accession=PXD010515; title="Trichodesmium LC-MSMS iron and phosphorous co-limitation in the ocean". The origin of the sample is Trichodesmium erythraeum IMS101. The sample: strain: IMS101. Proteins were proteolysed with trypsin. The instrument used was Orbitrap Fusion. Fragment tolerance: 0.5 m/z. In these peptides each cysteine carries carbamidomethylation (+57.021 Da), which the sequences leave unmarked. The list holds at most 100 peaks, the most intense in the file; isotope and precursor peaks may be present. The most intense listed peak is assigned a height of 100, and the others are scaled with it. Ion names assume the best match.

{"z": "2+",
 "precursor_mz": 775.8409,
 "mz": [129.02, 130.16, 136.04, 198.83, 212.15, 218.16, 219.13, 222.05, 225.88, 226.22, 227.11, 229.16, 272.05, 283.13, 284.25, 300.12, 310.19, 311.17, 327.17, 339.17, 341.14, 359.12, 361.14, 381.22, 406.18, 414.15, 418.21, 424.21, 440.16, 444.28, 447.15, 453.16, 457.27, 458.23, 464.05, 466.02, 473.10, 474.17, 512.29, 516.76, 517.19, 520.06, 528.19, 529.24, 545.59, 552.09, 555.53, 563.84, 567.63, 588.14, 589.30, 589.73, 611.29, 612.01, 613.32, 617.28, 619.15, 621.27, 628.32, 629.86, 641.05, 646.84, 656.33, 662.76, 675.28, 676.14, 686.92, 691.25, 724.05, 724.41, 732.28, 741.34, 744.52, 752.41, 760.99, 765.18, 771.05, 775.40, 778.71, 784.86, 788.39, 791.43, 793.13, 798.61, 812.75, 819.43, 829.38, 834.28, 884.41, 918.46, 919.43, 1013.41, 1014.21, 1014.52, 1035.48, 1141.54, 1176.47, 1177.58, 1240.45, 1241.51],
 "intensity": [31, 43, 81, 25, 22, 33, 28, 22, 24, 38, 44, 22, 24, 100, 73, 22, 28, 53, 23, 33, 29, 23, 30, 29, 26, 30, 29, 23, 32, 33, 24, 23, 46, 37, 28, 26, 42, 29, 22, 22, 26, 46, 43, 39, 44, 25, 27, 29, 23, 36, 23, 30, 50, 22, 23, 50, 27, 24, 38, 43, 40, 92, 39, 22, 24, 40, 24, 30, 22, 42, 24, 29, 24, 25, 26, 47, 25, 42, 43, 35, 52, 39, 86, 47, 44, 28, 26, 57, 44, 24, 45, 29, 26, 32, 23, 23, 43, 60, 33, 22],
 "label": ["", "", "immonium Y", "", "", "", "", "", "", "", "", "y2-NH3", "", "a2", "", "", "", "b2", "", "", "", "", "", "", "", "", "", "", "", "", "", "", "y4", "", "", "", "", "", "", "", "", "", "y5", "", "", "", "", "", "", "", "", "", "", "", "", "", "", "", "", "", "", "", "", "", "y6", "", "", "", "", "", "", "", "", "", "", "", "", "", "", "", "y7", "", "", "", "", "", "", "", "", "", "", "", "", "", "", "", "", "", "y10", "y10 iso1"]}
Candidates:
1. FYYECLM(+15.99)APNAR (0.90)
Precursor mass error: -1.4 ppm | Explained intensity: 14% | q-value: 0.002 | Protein match: Flavin reductase-like, FMN-binding (Tery_0302, Q119P3) | Residues: 203-214